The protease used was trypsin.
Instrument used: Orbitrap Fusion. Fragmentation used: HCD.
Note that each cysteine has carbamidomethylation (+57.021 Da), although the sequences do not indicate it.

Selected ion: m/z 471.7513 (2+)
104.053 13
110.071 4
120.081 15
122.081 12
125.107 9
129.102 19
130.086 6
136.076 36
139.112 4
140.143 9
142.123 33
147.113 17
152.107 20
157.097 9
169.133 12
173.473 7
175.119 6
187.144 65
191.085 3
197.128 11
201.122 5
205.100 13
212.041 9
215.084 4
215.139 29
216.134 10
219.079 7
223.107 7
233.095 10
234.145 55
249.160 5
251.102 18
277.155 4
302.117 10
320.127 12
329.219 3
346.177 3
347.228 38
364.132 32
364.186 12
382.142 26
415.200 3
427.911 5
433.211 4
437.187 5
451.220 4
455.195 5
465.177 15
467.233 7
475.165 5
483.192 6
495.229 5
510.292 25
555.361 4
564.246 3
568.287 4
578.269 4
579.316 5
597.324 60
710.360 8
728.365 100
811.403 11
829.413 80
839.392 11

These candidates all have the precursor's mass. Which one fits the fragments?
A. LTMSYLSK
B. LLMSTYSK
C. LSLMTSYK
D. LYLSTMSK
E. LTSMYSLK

LTMSYLSK, choice A. A count of matched b and y ions gives 10 for A, 3 for B, 3 for C, 4 for D and 7 for E.

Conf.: very strong
Peak identities: 104.053 (Imm-M), 129.102 (y1-18), 130.086 (y1-17), 136.076 (Imm-Y), 147.113 (y1), 187.144 (a2), 191.085 (int MS-28), 197.128 (b2-18), 201.122 (int LS), 205.100 (int TM-28), 215.084 (int TM-18), 215.139 (b2), 216.134 (y2-18), 219.079 (int MS), 223.107 (int SY-28), 233.095 (int TM), 234.145 (y2), 249.160 (int YL-28), 251.102 (int SY), 277.155 (int YL), 302.117 (int TMS-18), 320.127 (int TMS), 329.219 (y3-18), 346.177 (b3), 347.228 (y3), 364.132 (int MSY-18), 364.186 (int SYL), 382.142 (int MSY), 415.200 (b4-18), 433.211 (b4), 451.220 (int SYLS), 483.192 (int TMSY), 495.229 (int MSYL), 510.292 (y4), 578.269 (b5-18), 579.316 (y5-18), 597.324 (y5), 710.360 (y6-18), 728.365 (y6), 811.403 (y7-18), 829.413 (y7)